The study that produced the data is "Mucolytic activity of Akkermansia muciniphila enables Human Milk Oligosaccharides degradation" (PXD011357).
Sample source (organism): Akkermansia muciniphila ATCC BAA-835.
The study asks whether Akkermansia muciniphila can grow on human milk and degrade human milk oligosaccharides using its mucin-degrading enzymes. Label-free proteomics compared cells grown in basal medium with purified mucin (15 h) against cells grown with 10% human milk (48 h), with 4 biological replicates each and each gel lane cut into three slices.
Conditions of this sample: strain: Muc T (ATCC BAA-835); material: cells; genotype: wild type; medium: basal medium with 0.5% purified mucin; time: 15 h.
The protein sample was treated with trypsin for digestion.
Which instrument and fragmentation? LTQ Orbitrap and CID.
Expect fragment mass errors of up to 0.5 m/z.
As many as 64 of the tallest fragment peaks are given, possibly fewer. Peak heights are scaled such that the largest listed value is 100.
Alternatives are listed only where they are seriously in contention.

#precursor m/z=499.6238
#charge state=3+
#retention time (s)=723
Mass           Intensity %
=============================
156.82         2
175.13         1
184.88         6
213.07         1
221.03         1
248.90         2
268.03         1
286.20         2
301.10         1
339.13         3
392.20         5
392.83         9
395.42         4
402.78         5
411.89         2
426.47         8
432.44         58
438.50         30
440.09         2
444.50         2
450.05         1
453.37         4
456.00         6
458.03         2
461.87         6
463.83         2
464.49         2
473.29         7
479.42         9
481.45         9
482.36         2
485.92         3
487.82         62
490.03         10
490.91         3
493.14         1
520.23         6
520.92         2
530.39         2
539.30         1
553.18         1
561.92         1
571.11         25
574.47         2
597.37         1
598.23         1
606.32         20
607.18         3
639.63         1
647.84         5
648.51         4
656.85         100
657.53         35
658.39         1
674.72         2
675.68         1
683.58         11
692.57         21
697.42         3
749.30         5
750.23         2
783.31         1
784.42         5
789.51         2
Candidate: LATATIHNTTAVKR - 0.99
Modified residues: none
Chemical formula: C64H113N21O20
Calculated monoisotopic mass: 1495.8471 Da
Error: +1.7 ppm
Explained intensity: 44%
Taxon: Akkermansia muciniphila
Matched peaks: {"184.88": "b2", "339.13": "b4-H2O", "395.42": "y7++", "438.50": "y12+++", "463.83": "y8++", "473.29": "y4", "520.23": "y9++", "571.11": "b6 or y10++", "606.32": "y11++", "656.85": "y12++", "683.58": "y13-H2O++ or y13-NH3++", "692.57": "y13++", "789.51": "y7"}